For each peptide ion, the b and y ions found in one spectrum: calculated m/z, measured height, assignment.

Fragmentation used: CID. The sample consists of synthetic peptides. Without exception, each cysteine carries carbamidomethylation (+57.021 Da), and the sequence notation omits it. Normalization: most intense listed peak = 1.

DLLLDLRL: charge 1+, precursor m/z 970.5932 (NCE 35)
288.20,0.08 "y2"
342.20,0.05 "b3"
401.29,0.55 "y3"
516.31,0.02 "y4"
570.31,0.04 "b5"
629.40,0.03 "y5"
683.40,0.05 "b6"
742.48,0.12 "y6"
839.50,0.14 "b7"
855.57,1.00 "y7"

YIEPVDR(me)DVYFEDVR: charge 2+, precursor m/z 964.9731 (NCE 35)
274.19,0.19 "y2"
389.21,0.04 "y3"
406.20,0.01 "b3"
518.26,0.01 "y4"
606.80,0.36 "y9^2"
664.32,0.01 "y10^2"
665.33,0.04 "y5"
717.35,0.02 "b6"
762.38,0.56 "y12^2"
826.90,0.03 "y13^2"
828.39,0.08 "y6"
883.44,0.02 "y14^2"
887.46,0.02 "b7"
927.46,0.23 "y7"
1002.49,0.21 "b8"
1042.48,0.08 "y8"
1101.56,0.03 "b9"
1212.60,0.04 "y9"
1264.62,0.03 "b10"
1411.69,0.02 "b11"
1540.73,0.06 "b12"
1655.76,1.00 "b13"
1754.83,0.04 "b14"

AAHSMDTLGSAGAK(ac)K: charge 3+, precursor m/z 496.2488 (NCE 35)
147.11,0.02 "y1"
258.66,0.05 "y5^2"
280.14,0.01 "b3"
302.18,0.08 "y6^2"
317.22,0.04 "y2"
330.69,0.21 "y7^2"
357.65,0.04 "b7^2"
367.17,0.03 "b4"
387.23,0.04 "y8^2"
388.26,0.10 "y3"
414.19,0.44 "b8^2"
437.75,0.02 "y9^2"
442.70,0.23 "b9^2"
445.28,1.00 "y4"
486.22,0.24 "b10^2"
516.31,0.17 "y5"
521.73,0.41 "b11^2"
550.25,0.09 "b12^2"
585.76,0.04 "b13^2"
603.35,0.11 "y6"
604.30,0.03 "y12^2"
613.24,0.07 "b6"
660.37,0.34 "y7"
670.82,0.12 "b14^2"
672.83,0.06 "y13^2"
708.35,0.04 "y14^2"
714.29,0.17 "b7"
773.45,0.01 "y8"
827.37,0.19 "b8"
884.39,0.05 "b9"
971.43,0.01 "b10"

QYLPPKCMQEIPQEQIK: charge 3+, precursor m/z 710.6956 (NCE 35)
259.15,0.02 "y4^2"
260.20,0.03 "y2"
292.13,0.07 "b2"
323.18,0.03 "y5^2"
371.71,0.25 "y6^2"
388.26,0.13 "y3"
405.21,0.17 "b3"
428.25,0.09 "y7^2"
444.23,0.02 "b7^2"
492.77,0.09 "y8^2"
502.27,0.03 "b4"
509.75,0.03 "b8^2"
517.30,0.04 "y4"
556.80,0.06 "y9^2"
599.32,0.04 "b5"
622.32,0.05 "y10^2"
638.30,0.20 "b10^2"
645.36,0.05 "y5"
694.84,0.34 "b11^2"
702.34,0.41 "y11^2"
727.41,0.01 "b6"
742.41,1.00 "y6"
743.37,0.33 "b12^2"
766.38,0.02 "y12^2"
807.39,0.06 "b13^2"
814.91,0.07 "y13^2"
855.49,0.17 "y7"
863.44,0.90 "y14^2"
871.92,0.14 "b14^2"
887.44,0.03 "b7"
919.98,0.40 "y15^2"
935.94,0.04 "b15^2"
984.54,0.38 "y8"
992.49,0.10 "b16^2"
1001.51,0.03 "y16^2"
1018.48,0.02 "b8"
1112.59,0.02 "y9"
1146.54,0.02 "b9"
1243.64,0.02 "y10"
1275.59,0.03 "b10"
1388.67,0.01 "b11"

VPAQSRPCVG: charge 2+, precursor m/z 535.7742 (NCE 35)
197.13,0.03 "b2"
268.17,0.02 "b3"
396.22,0.03 "b4"
432.19,0.08 "y4"
437.71,0.01 "y8^2"
448.72,0.13 "b8^2"
486.24,1.00 "y9^2"
498.26,0.13 "b9^2"
588.29,0.03 "y5"
639.36,0.07 "b6"
675.32,0.16 "y6"
803.38,0.12 "y7"
874.42,0.17 "y8"
896.44,0.01 "b8"
971.47,0.03 "y9"